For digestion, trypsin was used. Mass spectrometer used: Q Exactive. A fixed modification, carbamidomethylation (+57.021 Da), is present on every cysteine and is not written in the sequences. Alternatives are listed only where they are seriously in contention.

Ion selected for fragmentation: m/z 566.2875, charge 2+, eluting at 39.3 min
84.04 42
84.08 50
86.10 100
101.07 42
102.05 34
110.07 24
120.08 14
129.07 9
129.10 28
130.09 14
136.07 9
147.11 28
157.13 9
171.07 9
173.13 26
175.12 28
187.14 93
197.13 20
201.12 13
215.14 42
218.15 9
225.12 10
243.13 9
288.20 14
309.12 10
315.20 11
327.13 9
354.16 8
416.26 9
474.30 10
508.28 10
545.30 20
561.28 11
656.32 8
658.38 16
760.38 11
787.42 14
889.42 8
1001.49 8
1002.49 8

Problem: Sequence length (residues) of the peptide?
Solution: 9 residues long.

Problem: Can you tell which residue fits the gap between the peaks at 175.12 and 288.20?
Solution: It works out to 113.08, which fits leucine or isoleucine (L/I) (residue mass 113.08).

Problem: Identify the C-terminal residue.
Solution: It is arginine (R).

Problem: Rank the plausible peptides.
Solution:
* ESQELEQLR [99%]

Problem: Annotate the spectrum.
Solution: 84.04 (imm E-H2O) | 86.10 (imm L/I) | 101.07 (imm Q) | 102.05 (a1+) | 175.12 (y1+) | 288.20 (y2+) | 327.13 (b3-H2O+) | 416.26 (y3+) | 545.30 (y4+) | 658.38 (y5+) | 787.42 (y6+)

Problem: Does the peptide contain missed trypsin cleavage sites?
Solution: No site was missed.

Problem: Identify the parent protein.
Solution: Non-muscle caldesmon-like (lsp1a, A0A671U8L8), residues 279 to 287.

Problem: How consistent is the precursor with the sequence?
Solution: With a calculated m/z of 566.2857, the error comes to +3.2 ppm.